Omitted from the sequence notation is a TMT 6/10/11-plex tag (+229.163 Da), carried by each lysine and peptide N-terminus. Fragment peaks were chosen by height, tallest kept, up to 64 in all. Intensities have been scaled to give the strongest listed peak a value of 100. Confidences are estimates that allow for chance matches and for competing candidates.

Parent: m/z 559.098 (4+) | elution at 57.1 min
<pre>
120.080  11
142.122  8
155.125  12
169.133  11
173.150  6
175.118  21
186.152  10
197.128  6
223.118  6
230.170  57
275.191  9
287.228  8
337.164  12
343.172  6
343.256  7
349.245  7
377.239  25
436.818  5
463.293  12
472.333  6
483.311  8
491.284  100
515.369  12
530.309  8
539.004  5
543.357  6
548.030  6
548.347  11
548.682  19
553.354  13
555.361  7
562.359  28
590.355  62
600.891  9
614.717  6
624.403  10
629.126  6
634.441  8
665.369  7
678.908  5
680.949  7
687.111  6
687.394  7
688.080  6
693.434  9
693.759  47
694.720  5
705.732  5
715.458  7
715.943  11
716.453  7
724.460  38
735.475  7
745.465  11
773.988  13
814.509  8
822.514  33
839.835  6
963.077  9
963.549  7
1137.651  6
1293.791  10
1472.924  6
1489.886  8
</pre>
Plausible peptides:
  FNVPVSLESKKAAR 0.99
Modifications: only the fixed ones
Theoretical neutral mass: 2232.3563 Da
Intensity explained: 57%
Assigned peaks:
175.118	y1
624.403	y7²⁺
680.949	y8²⁺
724.460	y9²⁺
483.311	y9³⁺
773.988	y10²⁺
822.514	y11²⁺
548.682	y11³⁺
377.239	b1
491.284	b2
590.355	b3
687.394	b4
715.458	y9-H2O²⁺
715.943	y9-NH3²⁺
349.245	a1
463.293	a2
562.359	a3
169.133	internal VP-CO
197.128	internal VP
120.080	Imm-F
230.170	cleaved tag

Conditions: Species in the dataset: Homo sapiens and Rattus norvegicus. Proteins were proteolysed with Arg-C. Recorded with HCD fragmentation (instrument: Orbitrap Fusion Lumos).